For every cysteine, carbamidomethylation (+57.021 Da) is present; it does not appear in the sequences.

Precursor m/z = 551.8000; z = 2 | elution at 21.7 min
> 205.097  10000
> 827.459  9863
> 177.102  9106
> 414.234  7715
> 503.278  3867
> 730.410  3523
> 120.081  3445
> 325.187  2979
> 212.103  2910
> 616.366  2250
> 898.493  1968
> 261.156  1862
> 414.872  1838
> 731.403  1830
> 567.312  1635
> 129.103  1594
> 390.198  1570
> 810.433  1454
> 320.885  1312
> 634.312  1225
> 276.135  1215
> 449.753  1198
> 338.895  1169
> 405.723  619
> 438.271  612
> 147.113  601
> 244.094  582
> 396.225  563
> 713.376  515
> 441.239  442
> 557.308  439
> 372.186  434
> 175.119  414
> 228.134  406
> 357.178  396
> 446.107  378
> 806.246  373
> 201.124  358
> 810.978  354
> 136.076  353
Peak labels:
mz,ion
147.113,y1
261.156,y2
390.198,y3
503.278,y4
616.366,y5
730.410,y6
827.459,y7
414.234,y7++
898.493,y8
449.753,y8++
205.097,b2
276.135,b3
129.103,y1-H2O
372.186,y3-H2O
713.376,y6-NH3
810.433,y7-NH3
405.723,y7-NH3++
441.239,y8-NH3++
177.102,a2
212.103,internal PN
228.134,internal NI
244.094,internal EN
325.187,internal PNI
357.178,internal LEN
396.225,internal APNI
438.271,internal PNIL
567.312,internal PNILE
120.081,immonium F
Best candidate: GFAPNILENK
ID confidence: near certain
Other candidates: -
Elemental formula: C50H79N13O15
Theoretical neutral mass: 1101.5819 Da
Matched intensity: 88%
Protein: Alpha-enolase (ENO1, P06733)
Observed mass: 1101.585 Da

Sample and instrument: Species: Homo sapiens. The sample: run type: fraction series; strain: HEK293; material: cells; fraction: 02. Precursor fragmentation: HCD.